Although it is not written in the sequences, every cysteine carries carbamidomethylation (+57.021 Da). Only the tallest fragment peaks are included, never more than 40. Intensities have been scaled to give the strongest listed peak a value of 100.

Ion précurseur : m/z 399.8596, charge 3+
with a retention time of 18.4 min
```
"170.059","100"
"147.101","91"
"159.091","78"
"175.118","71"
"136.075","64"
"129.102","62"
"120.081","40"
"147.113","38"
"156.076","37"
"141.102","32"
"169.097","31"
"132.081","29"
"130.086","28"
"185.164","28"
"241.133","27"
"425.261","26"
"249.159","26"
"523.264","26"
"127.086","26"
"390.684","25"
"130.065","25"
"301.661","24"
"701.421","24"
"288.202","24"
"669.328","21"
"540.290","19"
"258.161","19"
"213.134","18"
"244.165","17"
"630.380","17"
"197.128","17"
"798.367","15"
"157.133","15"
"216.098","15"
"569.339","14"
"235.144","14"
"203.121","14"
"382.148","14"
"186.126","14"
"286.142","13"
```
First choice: WVNEEDHLR [almost certain, 99%]
Molecular formula: C52H76N16O17
Calculated mass: 1196.5574 Da
Mass error: -0.4 ppm
Share of listed intensity explained: 28%
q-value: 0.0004
Protein match: Creatine kinase M-type (Ckm, P07310)
Organism: Mus musculus
What each peak is: 175.118: y1 | 288.202: y2 | 425.261: y3 | 213.134: y3(2+) | 540.290: y4 | 669.328: y5 | 798.367: y6 | 523.264: y4-NH3 | 390.684: y6-H2O(2+) | 258.161: a2 | 159.091: Imm-W

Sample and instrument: Sample: Mus musculus. Recorded for this sample: material: prostate tissue small extracellular vesicles; extract: ultracentrifugation with iodixanol density cushion. Cleaved with trypsin. Recorded with HCD fragmentation (instrument: Q Exactive HF).